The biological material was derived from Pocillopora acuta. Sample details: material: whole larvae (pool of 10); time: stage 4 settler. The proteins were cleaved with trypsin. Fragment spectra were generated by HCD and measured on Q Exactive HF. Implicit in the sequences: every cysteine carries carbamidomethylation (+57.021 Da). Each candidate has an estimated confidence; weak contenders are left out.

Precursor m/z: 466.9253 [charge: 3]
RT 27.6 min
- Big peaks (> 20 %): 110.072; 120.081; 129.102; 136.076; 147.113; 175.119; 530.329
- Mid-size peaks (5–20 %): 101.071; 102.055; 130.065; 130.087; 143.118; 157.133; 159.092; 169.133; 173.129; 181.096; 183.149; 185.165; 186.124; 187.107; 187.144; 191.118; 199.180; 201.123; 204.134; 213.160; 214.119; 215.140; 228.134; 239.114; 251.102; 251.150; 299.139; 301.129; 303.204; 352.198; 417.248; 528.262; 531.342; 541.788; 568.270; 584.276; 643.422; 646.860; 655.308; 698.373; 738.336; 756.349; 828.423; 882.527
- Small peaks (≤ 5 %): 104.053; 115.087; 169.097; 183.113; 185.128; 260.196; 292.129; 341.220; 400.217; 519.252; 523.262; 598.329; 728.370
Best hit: KYYEATILNVGK, 99%
Modified residues: none; Error: -1.0 ppm; Matched intensity: 47%; Observed mass: 1397.754 Da; Residues whose order the peaks leave open: K1-E4
Ion assignments: {"102.055": "imm(E)", "129.102": "y1-H2O", "130.087": "y1-NH3", "136.076": "imm(Y)", "147.113": "y1", "186.124": "y2-H2O", "187.107": "y2-NH3", "204.134": "y2", "303.204": "y3", "341.220": "int. ILN", "400.217": "y4-NH3", "417.248": "y4", "530.329": "y5", "584.276": "b4", "598.329": "b10^2+", "643.422": "y6", "655.308": "b5", "738.336": "b6-H2O", "756.349": "b6"}